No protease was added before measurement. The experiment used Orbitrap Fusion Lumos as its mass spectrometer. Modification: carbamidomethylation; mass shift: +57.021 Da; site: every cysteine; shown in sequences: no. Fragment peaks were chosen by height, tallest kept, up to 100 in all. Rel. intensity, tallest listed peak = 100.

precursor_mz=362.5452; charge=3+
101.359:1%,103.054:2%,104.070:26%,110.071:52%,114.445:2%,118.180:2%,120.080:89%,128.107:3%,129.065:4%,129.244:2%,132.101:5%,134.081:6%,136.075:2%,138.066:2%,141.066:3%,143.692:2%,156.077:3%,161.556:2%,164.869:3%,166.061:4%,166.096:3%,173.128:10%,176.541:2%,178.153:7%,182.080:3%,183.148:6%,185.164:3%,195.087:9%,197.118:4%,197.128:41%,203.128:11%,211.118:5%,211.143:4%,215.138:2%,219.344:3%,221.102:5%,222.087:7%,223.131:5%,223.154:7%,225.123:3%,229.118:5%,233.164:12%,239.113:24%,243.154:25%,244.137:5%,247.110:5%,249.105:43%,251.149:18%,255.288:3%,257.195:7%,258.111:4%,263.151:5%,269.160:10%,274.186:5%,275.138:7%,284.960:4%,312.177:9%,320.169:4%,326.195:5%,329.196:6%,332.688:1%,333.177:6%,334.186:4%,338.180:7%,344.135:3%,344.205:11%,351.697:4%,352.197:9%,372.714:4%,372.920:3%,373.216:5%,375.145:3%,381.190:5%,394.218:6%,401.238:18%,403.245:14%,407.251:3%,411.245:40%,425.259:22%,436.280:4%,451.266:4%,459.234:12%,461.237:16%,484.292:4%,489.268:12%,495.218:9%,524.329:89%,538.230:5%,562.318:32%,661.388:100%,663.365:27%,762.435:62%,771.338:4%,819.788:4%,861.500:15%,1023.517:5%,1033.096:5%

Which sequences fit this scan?
(-17.03)-QLVTHLHRV (prob. 99%)

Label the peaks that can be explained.
y(5)	661.388
y(4)	524.329
y(6)	762.435
immonium H	110.071
a(2)	197.128
y(3)	411.245
y(7)	861.500
int THL	352.197
int VTH	338.180
y(3)-NH3	394.218
y(2)	274.186
int VTH-H2O	320.169
int THL-H2O	334.186
y(6)-H2O++	372.714
int LVTH	451.266
int LHR	407.251
b(2)	225.123

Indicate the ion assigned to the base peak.
The peak at m/z 661.388 is assigned to y(5), which represents the last 5 residues (HLHRV), charge 1+.

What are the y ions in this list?
y2, y3, y4, y5, y6 and y7.

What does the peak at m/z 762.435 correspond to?
For m/z 762.435, the assignment is y(6): the last 6 residues (THLHRV), charge 1+.

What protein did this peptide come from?
Class E basic helix-loop-helix protein 40 (BHLHE40, O14503, Homo sapiens), residues 170 to 178.